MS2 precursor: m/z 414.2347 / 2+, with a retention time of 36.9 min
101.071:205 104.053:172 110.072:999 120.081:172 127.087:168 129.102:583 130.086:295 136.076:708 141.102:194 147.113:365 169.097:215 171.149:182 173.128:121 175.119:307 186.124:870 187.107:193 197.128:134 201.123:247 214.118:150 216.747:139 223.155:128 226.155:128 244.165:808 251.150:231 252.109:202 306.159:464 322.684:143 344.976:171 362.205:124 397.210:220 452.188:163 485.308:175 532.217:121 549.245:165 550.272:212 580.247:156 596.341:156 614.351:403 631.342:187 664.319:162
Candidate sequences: {"NVELQPK": 0.98}
Formula: C36H62N10O12
Calculated mass: 826.4549 Da
Backbone bonds with an ion: 4 of 6
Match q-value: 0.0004
Precursor neutral mass: 826.455 Da
Peak assignments: 101.07 (immonium Q) | 129.10 (y1-H2O) | 130.09 (y1-NH3) | 147.11 (y1) | 186.12 (a2) | 214.12 (b2) | 226.16 (y2-H2O) | 244.17 (y2) | 485.31 (y4) | 596.34 (y5-H2O) | 614.35 (y5)

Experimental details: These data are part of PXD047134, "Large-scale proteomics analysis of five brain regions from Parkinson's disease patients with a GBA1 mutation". The sample comes from Homo sapiens. Conditions of this sample: material: brain tissue; clinical group: control. Proteins were subjected to digestion with trypsin. The instrument was Q Exactive HF, and the fragmentation method was HCD.